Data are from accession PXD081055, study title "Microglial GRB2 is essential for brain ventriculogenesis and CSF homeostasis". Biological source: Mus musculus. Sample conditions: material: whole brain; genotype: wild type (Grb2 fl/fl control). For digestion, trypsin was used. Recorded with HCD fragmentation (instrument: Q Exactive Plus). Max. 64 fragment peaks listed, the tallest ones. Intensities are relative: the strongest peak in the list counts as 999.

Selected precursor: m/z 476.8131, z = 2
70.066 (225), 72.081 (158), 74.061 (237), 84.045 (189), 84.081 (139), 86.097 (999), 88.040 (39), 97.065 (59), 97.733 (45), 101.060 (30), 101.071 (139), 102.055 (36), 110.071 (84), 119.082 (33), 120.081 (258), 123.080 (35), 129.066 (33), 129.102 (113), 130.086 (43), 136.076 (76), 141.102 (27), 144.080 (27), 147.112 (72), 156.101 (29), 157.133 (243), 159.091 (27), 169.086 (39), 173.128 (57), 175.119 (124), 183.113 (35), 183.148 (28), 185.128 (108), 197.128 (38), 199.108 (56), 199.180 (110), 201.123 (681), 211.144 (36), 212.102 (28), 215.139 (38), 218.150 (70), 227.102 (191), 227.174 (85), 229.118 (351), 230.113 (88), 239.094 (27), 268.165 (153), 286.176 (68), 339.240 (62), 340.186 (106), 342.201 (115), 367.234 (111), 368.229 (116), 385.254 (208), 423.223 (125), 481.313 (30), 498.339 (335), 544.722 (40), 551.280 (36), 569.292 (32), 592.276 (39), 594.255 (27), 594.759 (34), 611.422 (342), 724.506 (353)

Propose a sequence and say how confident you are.
- DILLLPLR [98%]

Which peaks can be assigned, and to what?
| m/z | ion |
|---|---|
| 70.066 | immonium P |
| 86.097 | immonium L/I |
| 88.040 | a1 |
| 175.119 | y1 |
| 183.148 | int(LP-CO) |
| 199.180 | int(IL-CO) |
| 201.123 | a2 |
| 211.144 | int(LP) |
| 227.174 | int(IL) |
| 229.118 | b2 |
| 342.201 | b3 |
| 368.229 | y3-NH3 |
| 385.254 | y3 |
| 481.313 | y4-NH3 |
| 498.339 | y4 |
| 611.422 | y5 |
| 724.506 | y6 |

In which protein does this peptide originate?
Ras and Rab interactor 1 (Rin1, A0A2C9F2A2), residues 152 to 159.